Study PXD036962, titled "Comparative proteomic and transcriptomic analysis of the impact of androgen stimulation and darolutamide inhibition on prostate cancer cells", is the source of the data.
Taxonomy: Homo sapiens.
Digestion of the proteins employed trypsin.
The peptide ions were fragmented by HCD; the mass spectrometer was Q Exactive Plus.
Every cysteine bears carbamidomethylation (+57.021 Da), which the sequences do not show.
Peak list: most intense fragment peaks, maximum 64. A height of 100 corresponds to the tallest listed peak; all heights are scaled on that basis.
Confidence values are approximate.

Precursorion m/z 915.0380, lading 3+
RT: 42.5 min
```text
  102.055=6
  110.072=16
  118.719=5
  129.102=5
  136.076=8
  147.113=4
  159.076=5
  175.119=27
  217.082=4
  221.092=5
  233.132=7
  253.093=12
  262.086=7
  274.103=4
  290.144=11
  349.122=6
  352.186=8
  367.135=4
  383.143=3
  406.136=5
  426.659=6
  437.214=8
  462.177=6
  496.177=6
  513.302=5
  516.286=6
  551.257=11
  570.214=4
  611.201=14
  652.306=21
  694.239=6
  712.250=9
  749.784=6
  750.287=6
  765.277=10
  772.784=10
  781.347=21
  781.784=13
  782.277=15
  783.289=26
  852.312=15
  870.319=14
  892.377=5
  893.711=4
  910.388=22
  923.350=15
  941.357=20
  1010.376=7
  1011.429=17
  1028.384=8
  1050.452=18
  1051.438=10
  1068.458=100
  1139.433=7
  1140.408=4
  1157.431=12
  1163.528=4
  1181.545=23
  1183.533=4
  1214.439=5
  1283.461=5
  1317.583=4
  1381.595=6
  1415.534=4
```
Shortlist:
1. HDNEDTASASEGSNM[Oxidation]IGTEETNFDR, very strong, 99%
Molecular formula: C107H163N33O50S | Intensity explained: 86% | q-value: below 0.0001 | Protein's organism: Homo sapiens | Neutral mass: 2742.092 Da | Residues whose order the peaks leave open: H1-D2, S13-N14
Peak identities:
* 102.055 = imm E
* 110.072 = imm H
* 159.076 = int AS
* 175.119 = y_1
* 217.082 = int DT
* 253.093 = b_2
* 262.086 = int NM[Oxidation]
* 274.103 = int SEG
* 290.144 = y_2
* 349.122 = b_3-H2O
* 367.135 = b_3
* 383.143 = b_7-H2O²⁺
* 406.136 = int GSNM[Oxidation]
* 426.659 = b_8-H2O²⁺
* 437.214 = y_3
* 462.177 = b_9-H2O²⁺
* 496.177 = b_4
* 551.257 = y_4
* 570.214 = b_11-H2O²⁺
* 611.201 = b_5
* 652.306 = y_5
* 694.239 = b_6-H2O
* 712.250 = b_6
* 765.277 = b_7-H2O
* 772.784 = b_15-H2O²⁺
* 781.347 = y_6
* 781.784 = b_15²⁺
* 783.289 = b_7
* 852.312 = b_8-H2O
* 870.319 = b_8
* 892.377 = y_7-H2O
* 910.388 = y_7
* 923.350 = b_9-H2O
* 941.357 = b_9
* 1010.376 = b_10-H2O
* 1011.429 = y_8
* 1028.384 = b_10
* 1050.452 = y_9-H2O
* 1051.438 = y_9-NH3
* 1068.458 = y_9
* 1139.433 = b_11-H2O
* 1140.408 = b_11-NH3
* 1157.431 = b_11
* 1163.528 = y_10-H2O
* 1181.545 = y_10
* 1214.439 = b_12
* 1283.461 = b_13-H2O
* 1415.534 = b_14